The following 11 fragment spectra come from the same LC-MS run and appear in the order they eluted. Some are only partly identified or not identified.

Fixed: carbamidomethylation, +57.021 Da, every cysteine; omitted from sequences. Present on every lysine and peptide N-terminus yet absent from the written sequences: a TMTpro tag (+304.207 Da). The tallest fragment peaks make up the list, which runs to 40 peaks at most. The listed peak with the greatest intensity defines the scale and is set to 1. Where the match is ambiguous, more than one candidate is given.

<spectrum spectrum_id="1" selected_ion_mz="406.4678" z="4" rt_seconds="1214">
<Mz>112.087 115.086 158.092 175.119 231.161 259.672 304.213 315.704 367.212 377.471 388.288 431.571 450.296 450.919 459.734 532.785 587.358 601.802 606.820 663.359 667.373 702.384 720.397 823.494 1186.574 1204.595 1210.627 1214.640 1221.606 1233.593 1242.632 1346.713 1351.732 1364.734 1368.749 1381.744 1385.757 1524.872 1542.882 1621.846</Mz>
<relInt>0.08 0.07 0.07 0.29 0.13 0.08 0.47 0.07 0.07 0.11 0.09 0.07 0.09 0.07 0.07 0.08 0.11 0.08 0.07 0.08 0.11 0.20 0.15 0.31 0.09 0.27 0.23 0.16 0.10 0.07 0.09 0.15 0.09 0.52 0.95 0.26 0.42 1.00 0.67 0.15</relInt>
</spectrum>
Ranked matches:
1. RGS(ph)DSEKR (confidence 85%)
2. RGSDS(ph)EKR (confidence 15%)
The fragments leave the site open.
Precursor error: -0.8 ppm | Order taken from the database: S3-D4, S5-E6
Fragment matches (first sequence): 112.087 = imm(R-17), 158.092 = y1-17, 175.119 = y1, 231.161 = b1^2+, 259.672 = b2^2+, 304.213 = y2^2+, 459.734 = b6-98^2+, 532.785 = y7-98^2+, 587.358 = b3-98, 702.384 = b4-98, 823.494 = y4

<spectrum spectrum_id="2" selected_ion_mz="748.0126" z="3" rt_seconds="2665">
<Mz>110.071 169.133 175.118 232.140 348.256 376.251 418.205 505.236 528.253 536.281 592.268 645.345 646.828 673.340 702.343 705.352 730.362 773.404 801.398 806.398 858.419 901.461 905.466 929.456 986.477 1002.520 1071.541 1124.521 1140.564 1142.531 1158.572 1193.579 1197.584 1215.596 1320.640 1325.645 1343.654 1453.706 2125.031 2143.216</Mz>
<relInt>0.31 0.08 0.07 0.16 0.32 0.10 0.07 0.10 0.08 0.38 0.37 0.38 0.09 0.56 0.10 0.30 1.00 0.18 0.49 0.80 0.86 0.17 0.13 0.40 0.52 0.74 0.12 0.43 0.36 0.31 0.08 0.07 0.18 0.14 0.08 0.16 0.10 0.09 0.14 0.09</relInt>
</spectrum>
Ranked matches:
1. ACHGAGAGSS(ph)PVTLSSGEGR (confidence 85%)
2. ACHGAGAGS(ph)SPVTLSSGEGR (confidence 10%)
The fragments leave the site open.
Precursor error: -0.5 ppm | Order taken from the database: S9-S10, G17-E18
Fragment matches (first sequence): 110.071 = imm(H), 175.118 = y1, 232.140 = y2, 348.256 = a1, 376.251 = b1, 418.205 = y4, 505.236 = y5, 528.253 = b9-18^2+, 536.281 = b2, 592.268 = y6, 645.345 = a3, 673.340 = b3, 705.352 = y7, 730.362 = b4, 773.404 = a5, 801.398 = b5, 806.398 = y8, 858.419 = b6, 901.461 = a7, 905.466 = y9, 929.456 = b7, 986.477 = b8, 1002.520 = y10, 1071.541 = y11-98, 1142.531 = b10-98, 1158.572 = y12-98, 1215.596 = y13-98, 1343.654 = y15-98

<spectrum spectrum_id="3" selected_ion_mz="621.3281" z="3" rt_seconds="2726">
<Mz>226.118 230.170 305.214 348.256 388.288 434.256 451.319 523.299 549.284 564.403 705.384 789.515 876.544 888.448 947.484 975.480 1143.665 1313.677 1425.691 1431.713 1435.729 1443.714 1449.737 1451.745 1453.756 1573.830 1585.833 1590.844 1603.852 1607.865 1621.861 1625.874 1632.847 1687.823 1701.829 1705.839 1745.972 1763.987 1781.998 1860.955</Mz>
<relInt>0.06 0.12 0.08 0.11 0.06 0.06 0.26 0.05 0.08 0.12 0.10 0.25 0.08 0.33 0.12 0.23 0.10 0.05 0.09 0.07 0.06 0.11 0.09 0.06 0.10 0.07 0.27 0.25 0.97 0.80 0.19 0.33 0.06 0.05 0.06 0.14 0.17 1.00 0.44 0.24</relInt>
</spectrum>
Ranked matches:
1. EDRNS(ph)SPQIK (confidence 70%)
2. EDRNSS(ph)PQIK (confidence 25%)
The fragments leave the site open.
Fragment matches (first sequence): 305.214 = whole tag, 434.256 = b1, 451.319 = y1, 549.284 = b2, 564.403 = y2, 705.384 = b3, 789.515 = y4, 876.544 = y5, 888.448 = b5-98, 975.480 = b6-98, 1313.677 = y8

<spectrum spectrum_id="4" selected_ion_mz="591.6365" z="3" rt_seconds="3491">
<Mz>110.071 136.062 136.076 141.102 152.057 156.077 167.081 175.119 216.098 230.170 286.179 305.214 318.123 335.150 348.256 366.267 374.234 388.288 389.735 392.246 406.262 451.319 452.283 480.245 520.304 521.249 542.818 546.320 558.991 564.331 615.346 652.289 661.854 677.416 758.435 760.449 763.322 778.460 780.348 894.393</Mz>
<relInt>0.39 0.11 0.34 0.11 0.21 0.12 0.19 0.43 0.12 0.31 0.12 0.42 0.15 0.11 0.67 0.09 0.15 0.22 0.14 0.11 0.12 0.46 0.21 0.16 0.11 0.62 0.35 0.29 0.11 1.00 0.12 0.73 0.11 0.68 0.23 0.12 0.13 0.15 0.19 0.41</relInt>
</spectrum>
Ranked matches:
1. TGTLTTNQMSVCR (confidence 99%)
Precursor error: -0.3 ppm | Order taken from the database: G2-T3, S10-V11
Fragment matches: 175.119 = y1, 216.098 = int TN, 305.214 = whole tag, 318.123 = y2-17, 335.150 = y2, 406.262 = b1, 521.249 = y4, 546.320 = b3-18, 564.331 = b3, 652.289 = y5, 677.416 = b4, 760.449 = b5-18, 763.322 = y6-17, 778.460 = b5, 780.348 = y6, 894.393 = y7

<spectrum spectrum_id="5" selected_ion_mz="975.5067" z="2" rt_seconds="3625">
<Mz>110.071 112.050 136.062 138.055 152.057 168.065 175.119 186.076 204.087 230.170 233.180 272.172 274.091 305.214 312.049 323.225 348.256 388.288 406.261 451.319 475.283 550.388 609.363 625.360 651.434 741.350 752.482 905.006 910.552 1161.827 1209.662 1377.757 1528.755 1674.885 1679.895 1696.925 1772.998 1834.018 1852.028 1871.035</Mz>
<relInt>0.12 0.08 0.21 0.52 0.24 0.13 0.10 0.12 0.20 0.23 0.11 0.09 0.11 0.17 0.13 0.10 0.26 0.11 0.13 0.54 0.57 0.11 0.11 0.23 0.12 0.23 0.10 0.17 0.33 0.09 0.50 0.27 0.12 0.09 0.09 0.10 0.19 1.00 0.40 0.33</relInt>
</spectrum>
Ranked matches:
1. TS(ph)PAPSDSATTVK (confidence 99%)
Precursor error: -0.8 ppm | Order taken from the database: P3-A4, P5-D7, S8-A9
Fragment matches: 305.214 = whole tag, 406.261 = b1, 451.319 = y1, 475.283 = b2-98, 550.388 = y2, 651.434 = y3, 741.350 = b4, 752.482 = y4, 910.552 = y6, 1209.662 = y9, 1377.757 = y11

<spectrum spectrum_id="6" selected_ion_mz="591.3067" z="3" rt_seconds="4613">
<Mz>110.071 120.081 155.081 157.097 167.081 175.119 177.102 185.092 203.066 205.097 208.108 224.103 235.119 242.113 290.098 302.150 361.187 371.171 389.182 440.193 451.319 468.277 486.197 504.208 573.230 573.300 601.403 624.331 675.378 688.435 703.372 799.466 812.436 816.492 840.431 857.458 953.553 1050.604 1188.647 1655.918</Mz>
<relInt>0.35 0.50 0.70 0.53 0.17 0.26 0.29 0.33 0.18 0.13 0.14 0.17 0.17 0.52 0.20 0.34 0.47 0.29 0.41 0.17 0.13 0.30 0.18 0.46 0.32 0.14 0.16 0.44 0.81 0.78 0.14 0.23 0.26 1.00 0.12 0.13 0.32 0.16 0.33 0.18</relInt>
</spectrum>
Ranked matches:
1. YSS(ph)PHQSLLSIR (confidence 75%)
2. YS(ph)SPHQSLLSIR (confidence 20%)
The fragments leave the site open.
Fragment matches (first sequence): 110.071 = imm(H), 175.119 = y1, 468.277 = b1, 601.403 = y5, 624.331 = b3-98, 688.435 = y6, 799.466 = y7-17, 816.492 = y7, 953.553 = y8, 1050.604 = y9

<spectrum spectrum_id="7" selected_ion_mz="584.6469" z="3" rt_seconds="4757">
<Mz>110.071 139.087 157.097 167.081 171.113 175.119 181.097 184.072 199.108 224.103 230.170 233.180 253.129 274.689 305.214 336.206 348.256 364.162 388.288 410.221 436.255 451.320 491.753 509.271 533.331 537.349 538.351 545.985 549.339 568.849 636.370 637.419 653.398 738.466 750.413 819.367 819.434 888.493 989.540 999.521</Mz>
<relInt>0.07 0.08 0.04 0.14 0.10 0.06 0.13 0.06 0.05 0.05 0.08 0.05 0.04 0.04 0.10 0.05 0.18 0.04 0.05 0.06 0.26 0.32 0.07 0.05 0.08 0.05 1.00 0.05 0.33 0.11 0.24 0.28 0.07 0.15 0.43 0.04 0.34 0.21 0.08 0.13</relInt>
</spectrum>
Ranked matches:
1. MLSNS(ph)PTVSK (confidence 99%)
Precursor error: +0.2 ppm | Order taken from the database: S5-P6
Fragment matches: 171.113 = int PT-28, 181.097 = int PT-18, 199.108 = int PT, 305.214 = whole tag, 436.255 = b1, 451.320 = y1, 538.351 = y2, 549.339 = b2, 636.370 = b3, 637.419 = y3, 738.466 = y4, 750.413 = b4, 819.434 = b5-98

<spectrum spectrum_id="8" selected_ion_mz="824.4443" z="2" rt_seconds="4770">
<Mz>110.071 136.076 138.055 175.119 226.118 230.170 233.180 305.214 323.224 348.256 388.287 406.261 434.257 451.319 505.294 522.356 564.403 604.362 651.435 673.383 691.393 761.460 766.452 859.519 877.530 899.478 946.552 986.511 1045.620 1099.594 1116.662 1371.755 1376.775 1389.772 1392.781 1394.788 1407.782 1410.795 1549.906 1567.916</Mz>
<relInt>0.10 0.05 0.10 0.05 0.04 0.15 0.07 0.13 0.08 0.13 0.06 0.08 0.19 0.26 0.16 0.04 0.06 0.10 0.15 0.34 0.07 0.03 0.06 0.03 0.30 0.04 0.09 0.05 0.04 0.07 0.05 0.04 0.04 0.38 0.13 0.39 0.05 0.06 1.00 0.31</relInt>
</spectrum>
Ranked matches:
1. EAVS(ph)PESLK (confidence 99%)
Precursor error: -2.2 ppm | Order taken from the database: P5-E6
Fragment matches: 305.214 = whole tag, 406.261 = a1, 434.257 = b1, 451.319 = y1, 505.294 = b2, 564.403 = y2, 604.362 = b3, 651.435 = y3, 673.383 = b4-98, 859.519 = y5-18, 877.530 = y5, 899.478 = b6-98, 946.552 = y6-98, 986.511 = b7-98, 1045.620 = y7-98, 1099.594 = b8-98, 1116.662 = y8-98

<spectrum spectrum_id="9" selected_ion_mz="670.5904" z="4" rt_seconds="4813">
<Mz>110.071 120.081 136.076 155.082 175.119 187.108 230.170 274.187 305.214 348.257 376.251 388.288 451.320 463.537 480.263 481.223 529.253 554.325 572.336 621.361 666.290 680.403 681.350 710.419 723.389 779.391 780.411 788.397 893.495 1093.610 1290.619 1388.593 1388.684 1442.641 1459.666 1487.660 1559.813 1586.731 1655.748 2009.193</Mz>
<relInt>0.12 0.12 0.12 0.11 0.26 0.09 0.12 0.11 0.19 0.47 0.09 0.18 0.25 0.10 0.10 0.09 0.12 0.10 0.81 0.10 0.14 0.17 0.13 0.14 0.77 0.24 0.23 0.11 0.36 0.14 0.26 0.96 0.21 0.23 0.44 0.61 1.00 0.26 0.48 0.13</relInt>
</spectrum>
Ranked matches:
1. RNS(ph)TVDCNGVVSLIGPGSHIGR (confidence 60%)
2. RNST(ph)VDCNGVVSLIGPGSHIGR (confidence 30%)
The fragments leave the site open.
Fragment matches (first sequence): 110.071 = imm(H), 155.082 = int GP, 175.119 = y1, 187.108 = int VS, 305.214 = whole tag, 480.263 = b6-98^2+, 529.253 = b6^2+, 666.290 = b8^2+, 723.389 = y7, 780.411 = y8, 788.397 = b12-98^2+, 893.495 = y9, 1093.610 = y11, 1290.619 = b9-98, 1388.593 = b9, 1459.666 = a10, 1487.660 = b10, 1586.731 = b11, 1655.748 = b12-18

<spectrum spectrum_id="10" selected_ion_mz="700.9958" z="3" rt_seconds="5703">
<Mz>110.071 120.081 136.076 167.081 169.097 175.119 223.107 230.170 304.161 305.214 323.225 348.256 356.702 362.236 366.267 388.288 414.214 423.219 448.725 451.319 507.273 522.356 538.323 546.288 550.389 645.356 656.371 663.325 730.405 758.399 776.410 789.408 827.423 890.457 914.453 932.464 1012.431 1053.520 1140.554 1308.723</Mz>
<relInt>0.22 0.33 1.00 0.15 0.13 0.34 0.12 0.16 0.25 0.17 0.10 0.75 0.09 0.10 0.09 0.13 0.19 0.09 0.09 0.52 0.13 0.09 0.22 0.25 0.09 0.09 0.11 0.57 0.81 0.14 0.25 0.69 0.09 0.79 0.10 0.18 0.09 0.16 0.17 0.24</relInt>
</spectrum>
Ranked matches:
1. DSS(ph)SLSSYTSGVLEER (confidence 45%)
2. DSSS(ph)LSSYTSGVLEER (confidence 40%)
3. DSSSLS(ph)SYTSGVLEER (confidence 10%)
The fragments leave the site open.
Fragment matches (first sequence): 136.076 = imm(Y), 175.119 = y1, 304.161 = y2, 305.214 = whole tag, 507.273 = b2, 546.288 = y4, 645.356 = y5, 663.325 = b4-98, 776.410 = b5-98, 789.408 = y7, 890.457 = y8, 1053.520 = y9, 1140.554 = y10

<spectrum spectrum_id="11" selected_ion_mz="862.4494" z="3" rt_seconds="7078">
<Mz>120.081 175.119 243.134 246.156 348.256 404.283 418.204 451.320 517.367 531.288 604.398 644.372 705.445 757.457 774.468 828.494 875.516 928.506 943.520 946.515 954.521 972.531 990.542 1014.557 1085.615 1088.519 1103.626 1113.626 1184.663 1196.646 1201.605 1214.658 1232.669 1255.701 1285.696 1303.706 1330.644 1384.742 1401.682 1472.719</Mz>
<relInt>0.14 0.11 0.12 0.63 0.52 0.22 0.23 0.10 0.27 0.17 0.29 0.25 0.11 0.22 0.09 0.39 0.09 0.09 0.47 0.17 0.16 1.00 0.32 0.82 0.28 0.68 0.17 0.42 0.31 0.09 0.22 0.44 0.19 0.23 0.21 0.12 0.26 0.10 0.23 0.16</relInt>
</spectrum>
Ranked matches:
1. VLSTS(ph)TDLEAAVADALLLGDAR (confidence 80%)
2. VLSTST(ph)DLEAAVADALLLGDAR (confidence 15%)
The fragments leave the site open.
Fragment matches (first sequence): 175.119 = y1, 243.134 = int LE, 246.156 = y2, 404.283 = b1, 418.204 = y4, 517.367 = b2, 531.288 = y5, 604.398 = b3, 644.372 = y6, 705.445 = b4, 757.457 = y7, 774.468 = b5-98, 828.494 = y8, 875.516 = b6-98, 943.520 = y9, 990.542 = b7-98, 1014.557 = y10, 1088.519 = b7, 1103.626 = b8-98, 1113.626 = y11, 1184.663 = y12, 1201.605 = b8, 1232.669 = b9-98, 1255.701 = y13, 1303.706 = b10-98, 1330.644 = b9, 1384.742 = y14, 1401.682 = b10, 1472.719 = b11

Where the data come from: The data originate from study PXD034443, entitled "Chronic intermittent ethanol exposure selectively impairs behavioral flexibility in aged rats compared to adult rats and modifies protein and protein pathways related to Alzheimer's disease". The specimen is from Rattus norvegicus. Sample conditions: material: hippocampus; time: aged (70 weeks old at start); extract: phosphopeptide enrichment; tmt mix: ethanol gavage and water gavage rats; fraction: 5. The digesting enzyme was trypsin. Tandem mass spectra were obtained on Q Exactive HF.